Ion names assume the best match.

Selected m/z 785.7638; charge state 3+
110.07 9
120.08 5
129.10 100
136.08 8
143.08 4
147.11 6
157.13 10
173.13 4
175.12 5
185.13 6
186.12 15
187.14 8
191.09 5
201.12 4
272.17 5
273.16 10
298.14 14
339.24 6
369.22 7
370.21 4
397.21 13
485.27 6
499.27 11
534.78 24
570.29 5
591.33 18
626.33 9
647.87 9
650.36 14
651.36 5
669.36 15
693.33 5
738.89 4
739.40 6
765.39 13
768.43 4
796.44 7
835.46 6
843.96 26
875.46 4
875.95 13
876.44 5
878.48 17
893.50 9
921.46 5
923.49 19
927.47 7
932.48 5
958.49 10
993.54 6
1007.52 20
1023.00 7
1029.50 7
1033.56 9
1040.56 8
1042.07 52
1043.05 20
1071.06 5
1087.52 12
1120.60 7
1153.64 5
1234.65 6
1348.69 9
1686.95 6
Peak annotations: 175.12 (y1 +R); 650.36 (y5); 765.39 (y6 +D); 878.48 (y7 +I); 1007.52 (y8 +E); 1120.60 (y9 +L); 1234.65 (y10 +N); 1348.69 (y11 +N); 738.89 (y12^2 +K); 843.96 (y14^2 +PL); 893.50 (y15^2 +V); 993.54 (y17^2 +AE); 1042.07 (y18^2 +P); 273.16 (b3 +SGK); 370.21 (b4 +P); 570.29 (b6 +AE); 669.36 (b7 +V); 739.40 (b14^2); 835.46 (y14-17^2); 1033.56 (y18-17^2); 298.14 (int. PAE); 339.24 (int. PLK); 397.21 (int. PAEV); 120.08 (immonium F)
Likeliest peptide: SGKPAEVPLKNNLEIDTFLNR, 99%
Modifications: none | Monoisotopic mass: 2354.2594 Da | Share of listed intensity explained: 40% | Bonds covered: 13 of 20 | Species: Methanococcus maripaludis

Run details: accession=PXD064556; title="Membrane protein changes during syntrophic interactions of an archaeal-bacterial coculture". Organisms in this study: Nitratidesulfovibrio vulgaris str. Hildenborough and Methanococcus maripaludis S2. Conditions of this sample: treatment: monoculture; material: whole cells; medium: CCMA medium, anaerobic, 37 °C; time: stationary phase. The protein sample was treated with trypsin for digestion. Spectra from Orbitrap Exploris 480, fragmentation method HCD.